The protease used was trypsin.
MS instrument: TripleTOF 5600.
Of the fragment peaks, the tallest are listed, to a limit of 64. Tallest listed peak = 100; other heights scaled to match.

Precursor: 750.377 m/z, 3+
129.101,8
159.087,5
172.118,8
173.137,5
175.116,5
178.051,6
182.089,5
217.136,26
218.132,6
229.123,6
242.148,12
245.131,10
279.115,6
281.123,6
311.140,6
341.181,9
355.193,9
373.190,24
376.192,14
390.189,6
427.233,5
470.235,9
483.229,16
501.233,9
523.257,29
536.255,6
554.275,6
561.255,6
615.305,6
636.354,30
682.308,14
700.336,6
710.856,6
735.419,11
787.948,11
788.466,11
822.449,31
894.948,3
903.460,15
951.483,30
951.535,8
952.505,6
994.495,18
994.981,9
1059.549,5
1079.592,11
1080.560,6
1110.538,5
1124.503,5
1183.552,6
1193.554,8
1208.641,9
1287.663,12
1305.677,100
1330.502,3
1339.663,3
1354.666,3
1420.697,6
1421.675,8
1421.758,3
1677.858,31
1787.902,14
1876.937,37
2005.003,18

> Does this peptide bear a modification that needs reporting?
None to report.

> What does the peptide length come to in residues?
20 residues.

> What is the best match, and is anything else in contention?
1. MLQAQGSLDPEKESVLFSNR (prob. 99%)

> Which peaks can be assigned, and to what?
175.116: y(1)
217.136: a(2)
242.148: int(LQ)
245.131: b(2)
373.190: b(3)
376.192: y(3)
523.257: y(4)
554.275: b(5)-H2O
636.354: y(5)
710.856: y(12)++
735.419: y(6)
822.449: y(7)
894.948: y(16)-NH3++
903.460: y(16)++
951.483: y(8)
994.495: y(18)-NH3++
1059.549: y(19)++
1079.592: y(9)
1208.641: y(10)
1287.663: y(11)-H2O
1305.677: y(11)
1420.697: y(12)
1677.858: y(15)
1787.902: y(16)-H2O
1876.937: y(17)
2005.003: y(18)

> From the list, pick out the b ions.
b2 and b3.

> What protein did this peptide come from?
Mitochondrial import receptor subunit TOM34 (TOMM34, A0A4X1TUC1), residues 38 to 57.

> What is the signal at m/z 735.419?
m/z 735.419 is assigned as y(6), that is, the last 6 residues (VLFSNR), charge 1+.